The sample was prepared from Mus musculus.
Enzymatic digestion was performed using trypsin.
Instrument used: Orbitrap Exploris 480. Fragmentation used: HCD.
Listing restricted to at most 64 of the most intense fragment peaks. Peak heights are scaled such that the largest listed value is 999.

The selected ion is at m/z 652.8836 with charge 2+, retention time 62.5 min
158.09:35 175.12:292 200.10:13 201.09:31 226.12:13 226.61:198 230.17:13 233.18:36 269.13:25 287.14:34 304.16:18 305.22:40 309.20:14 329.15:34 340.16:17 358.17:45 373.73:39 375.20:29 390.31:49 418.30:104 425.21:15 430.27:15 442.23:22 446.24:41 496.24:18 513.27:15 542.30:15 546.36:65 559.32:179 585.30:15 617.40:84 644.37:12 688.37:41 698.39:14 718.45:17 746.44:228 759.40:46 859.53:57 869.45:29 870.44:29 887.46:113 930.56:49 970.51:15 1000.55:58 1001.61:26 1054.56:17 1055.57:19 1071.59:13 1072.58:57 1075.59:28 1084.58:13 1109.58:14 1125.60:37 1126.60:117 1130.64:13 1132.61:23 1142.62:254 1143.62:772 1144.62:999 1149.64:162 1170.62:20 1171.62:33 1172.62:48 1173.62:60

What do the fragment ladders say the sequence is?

The precursor, m/z 652.8836 with charge state 2+, has neutral mass 1303.753 Da.

Beginning at water plus a proton (19.018), read the y ions from the C-terminus:
y1 175.12: +156.10 = R
y2 304.16: +129.04 = E
y3 375.20: +71.04 = A
y4 446.24: +71.04 = A
y5 559.32: +113.08 = L/I
y6 688.37: +129.05 = E
y7 759.40: +71.03 = A
y8 887.46: +128.06 = Q
From the final y ion to the full peptide (MH+): 417.30 = L/I with the terminal +304.21

b ladder, read from the N-terminal end, beginning with a proton (1.007):
b1 418.30: +417.29 = L/I with the terminal +304.21
b2 546.36: +128.06 = Q
b3 617.40: +71.04 = A
b4 746.44: +129.04 = E
b5 859.53: +113.09 = L/I
b6 930.56: +71.03 = A
b7 1001.61: +71.05 = A
b8 1130.64: +129.03 = E
What remains between the final b ion and the whole peptide (MH+, less water)? 156.11 = R

Record: peptide (tmtpro)-LQAELAAER, matched; mass 1303.742 Da, calculated. Note that the steps do not separate L from I.

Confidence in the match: near certain, 99%
Fragment annotation:
mz,ion
175.12,y1
746.44,b4
559.32,y5
887.46,y8
418.30,b1
617.40,b3
546.36,b2
859.53,b5
930.56,b6
390.31,a1
759.40,y7
358.17,y3-17
446.24,y4
688.37,y6
305.22,cleaved tag
158.09,y1-17
287.14,y2-17
329.15,internal-QAE
870.44,y8-17
869.45,y8-18
375.20,y3
1001.61,b7
442.23,internal-QAEL
304.16,y2
718.45,a4
542.30,y5-17
1130.64,b8
644.37,precursor-17^2